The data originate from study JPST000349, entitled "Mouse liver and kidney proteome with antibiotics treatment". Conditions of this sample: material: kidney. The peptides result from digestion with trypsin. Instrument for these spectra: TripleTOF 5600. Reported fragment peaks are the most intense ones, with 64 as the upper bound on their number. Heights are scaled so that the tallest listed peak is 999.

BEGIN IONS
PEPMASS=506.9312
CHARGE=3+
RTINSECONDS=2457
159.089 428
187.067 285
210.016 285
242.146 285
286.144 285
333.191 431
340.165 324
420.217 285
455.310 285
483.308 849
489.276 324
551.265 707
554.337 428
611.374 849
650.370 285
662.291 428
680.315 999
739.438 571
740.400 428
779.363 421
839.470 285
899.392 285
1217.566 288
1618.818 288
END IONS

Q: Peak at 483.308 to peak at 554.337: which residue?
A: A difference of 71.029 is observed; it matches alanine (A), residue mass 71.037.

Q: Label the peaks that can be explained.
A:
y2	333.191
y3	420.217
y4	551.265
y5	680.315
y6	779.363
b4	483.308
b5	554.337
b6	611.374
b7	740.400
b8	839.470
y5-18	662.291
a4	455.310

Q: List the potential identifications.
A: RNVLAGEVEMSWK
Match probability: 99%

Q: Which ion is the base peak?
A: The peak at m/z 680.315 is y5: the last 5 residues (EMSWK), charge 1+.